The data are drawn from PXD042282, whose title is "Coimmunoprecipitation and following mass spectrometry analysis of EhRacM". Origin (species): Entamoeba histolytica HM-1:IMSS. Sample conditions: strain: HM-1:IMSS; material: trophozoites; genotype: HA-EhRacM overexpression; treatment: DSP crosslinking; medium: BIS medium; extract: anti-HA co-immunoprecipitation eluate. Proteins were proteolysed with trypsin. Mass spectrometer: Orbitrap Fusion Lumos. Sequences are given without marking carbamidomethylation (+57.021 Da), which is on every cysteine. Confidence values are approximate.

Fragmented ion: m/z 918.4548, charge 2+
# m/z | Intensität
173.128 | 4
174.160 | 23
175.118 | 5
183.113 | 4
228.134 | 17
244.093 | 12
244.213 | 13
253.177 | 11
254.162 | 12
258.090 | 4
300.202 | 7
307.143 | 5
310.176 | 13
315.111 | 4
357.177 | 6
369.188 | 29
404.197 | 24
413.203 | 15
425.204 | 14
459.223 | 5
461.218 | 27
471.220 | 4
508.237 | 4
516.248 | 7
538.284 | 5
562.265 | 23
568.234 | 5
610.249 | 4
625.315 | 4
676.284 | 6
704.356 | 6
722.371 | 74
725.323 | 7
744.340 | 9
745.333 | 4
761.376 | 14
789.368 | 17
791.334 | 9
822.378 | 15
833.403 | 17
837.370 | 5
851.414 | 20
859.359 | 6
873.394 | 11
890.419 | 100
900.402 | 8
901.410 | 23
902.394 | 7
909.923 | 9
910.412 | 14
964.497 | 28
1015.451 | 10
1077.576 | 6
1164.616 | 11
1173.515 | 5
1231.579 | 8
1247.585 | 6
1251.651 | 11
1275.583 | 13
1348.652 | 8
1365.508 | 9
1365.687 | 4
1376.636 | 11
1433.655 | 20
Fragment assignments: 228.13 [b2]; 310.18 [y2]; 357.18 [b3]; 413.20 [int. PSID]; 425.20 [y3]; 471.22 [b4]; 538.28 [y4]; 568.23 [b5-NH3]; 625.32 [y5]; 704.36 [y6-H2O]; 722.37 [y6]; 833.40 [y7-H2O]; 851.41 [y7]; 964.50 [y8]; 1077.58 [y9]; 1164.62 [y10]; 1251.65 [y11]; 1348.65 [y12-NH3]; 1365.69 [y12]
Candidates, best first:
#1 INENNSSIIEPSIDYK: almost certain
Theoretical neutral mass: 1834.8949 Da
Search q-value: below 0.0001